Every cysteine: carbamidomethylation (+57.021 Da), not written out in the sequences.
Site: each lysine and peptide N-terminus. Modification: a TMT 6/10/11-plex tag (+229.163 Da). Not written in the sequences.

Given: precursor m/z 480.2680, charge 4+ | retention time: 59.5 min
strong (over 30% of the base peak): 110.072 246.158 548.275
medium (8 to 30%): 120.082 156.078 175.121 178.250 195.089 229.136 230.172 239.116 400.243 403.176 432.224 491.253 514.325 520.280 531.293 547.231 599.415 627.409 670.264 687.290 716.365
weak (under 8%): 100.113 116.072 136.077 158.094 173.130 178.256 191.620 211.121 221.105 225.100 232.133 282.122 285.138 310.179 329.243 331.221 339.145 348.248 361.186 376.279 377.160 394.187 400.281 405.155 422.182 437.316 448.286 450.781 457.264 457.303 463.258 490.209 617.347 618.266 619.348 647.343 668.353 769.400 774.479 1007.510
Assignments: [(175.12, "y1"), (246.16, "y2"), (361.19, "y3"), (432.22, "y4"), (531.29, "y5"), (668.35, "y6"), (769.40, "y7"), (1007.51, "y9"), (329.24, "b1"), (400.28, "b2"), (457.30, "b3"), (514.33, "b4"), (627.41, "b5"), (774.48, "b6"), (463.26, "b11+++"), (158.09, "y1-NH3"), (599.42, "a5"), (110.07, "imm(H)"), (120.08, "imm(F)"), (230.17, "intact tag")]
Ranked matches:
1. VAGGIFHTHTHVADAR - 99%
Modifications: only the fixed ones
Formula: C82[13C]4H133N26[15N]O23
Share of listed intensity explained: 41%
Bond coverage: 14 of 15
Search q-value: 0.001
Protein: Cobalt-precorrin-5B C(1)-methyltransferase (cbiD, Q24Q31)
Protein positions: 270-285
Species: Desulfitobacterium hafniense
Order taken from the database: T8-H9

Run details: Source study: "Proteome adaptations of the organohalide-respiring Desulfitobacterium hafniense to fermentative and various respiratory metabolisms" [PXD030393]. Sample origin: Desulfitobacterium hafniense DCB-2. Recorded for this sample: strain: DCB-2; material: cells; extract: OFF-Gel peptide fraction; fraction: 10. The protein sample was treated with trypsin for digestion. Tandem mass spectra were obtained on Orbitrap Fusion Lumos by means of HCD fragmentation.